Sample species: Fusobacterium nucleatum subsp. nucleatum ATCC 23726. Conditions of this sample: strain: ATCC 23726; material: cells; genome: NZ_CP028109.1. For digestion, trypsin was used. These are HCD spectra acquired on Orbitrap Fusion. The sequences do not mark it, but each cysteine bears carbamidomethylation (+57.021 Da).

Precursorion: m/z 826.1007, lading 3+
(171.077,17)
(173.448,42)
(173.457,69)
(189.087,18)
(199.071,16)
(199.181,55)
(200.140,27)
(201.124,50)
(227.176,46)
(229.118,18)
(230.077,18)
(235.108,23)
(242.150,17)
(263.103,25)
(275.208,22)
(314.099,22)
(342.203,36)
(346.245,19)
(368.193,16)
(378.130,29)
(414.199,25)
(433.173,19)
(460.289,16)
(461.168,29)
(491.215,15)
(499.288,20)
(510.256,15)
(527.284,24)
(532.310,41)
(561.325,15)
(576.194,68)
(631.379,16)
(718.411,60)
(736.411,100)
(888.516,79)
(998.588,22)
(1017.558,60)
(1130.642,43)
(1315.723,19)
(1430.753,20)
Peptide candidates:
  ESDFDLILLDNALEGISVGEAKK 90%
PTMs: none
Elemental formula: C109H178N26O39
Theoretical neutral mass: 2475.2744 Da
Organism: Fusobacterium nucleatum
Order not shown by the fragments: E1-L9, N11-A12, G15-I16, G19-E20
Fragment assignments:
y2	275.208
y3	346.245
y5	532.310
y6	631.379
y7	718.411
y9	888.516
y10	1017.558
y11	1130.642
y13	1315.723
y14	1430.753
b2-H2O	199.071
b3-H2O	314.099
b4-H2O	461.168
b5-H2O	576.194
a2	189.087
int(LI-CO)	199.181
int(AK)	200.140
int(IS)	201.124
int(LI)	227.176
int(DL)	229.118
int(DN)	230.077
int(DF-CO)	235.108
int(DF)	263.103
int(DLI)	342.203
int(DFD)	378.130
int(LDNA)	414.199
int(DFDL)	491.215